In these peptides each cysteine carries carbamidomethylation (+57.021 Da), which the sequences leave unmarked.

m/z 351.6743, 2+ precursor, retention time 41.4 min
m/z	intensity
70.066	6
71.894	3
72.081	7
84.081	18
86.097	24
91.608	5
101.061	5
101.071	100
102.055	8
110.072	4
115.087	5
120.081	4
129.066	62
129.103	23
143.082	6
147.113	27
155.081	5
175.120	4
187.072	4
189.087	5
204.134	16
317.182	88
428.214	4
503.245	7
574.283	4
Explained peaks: 70.07 is immonium P, 84.08 is immonium K-NH3, 101.07 is a2, 102.06 is immonium E, 115.09 is internal AA-CO, 129.07 is b2, 129.10 is y1-H2O, 143.08 is internal AA, 147.11 is y1, 187.07 is internal GE, 204.13 is y2, 317.18 is y3, 428.21 is y4-H2O, 503.25 is y5, 574.28 is y6
Peptide call: GAAGEP[+15.9949]GK (0.90)
Formula: C28H47N9O12
Monoisotopic mass: 701.3344 Da
Precursor mass error: -0.5 ppm
Matched intensity: 85%
Order not shown by the fragments: G1-A2, G4-E5

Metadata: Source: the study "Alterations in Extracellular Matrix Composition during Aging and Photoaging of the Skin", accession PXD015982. The specimen is from Homo sapiens. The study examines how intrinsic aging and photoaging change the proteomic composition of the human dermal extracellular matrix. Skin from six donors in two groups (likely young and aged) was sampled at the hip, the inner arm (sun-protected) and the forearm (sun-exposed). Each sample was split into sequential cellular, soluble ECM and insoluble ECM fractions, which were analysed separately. Proteins were proteolysed with trypsin. Data were collected on LTQ Orbitrap Velos.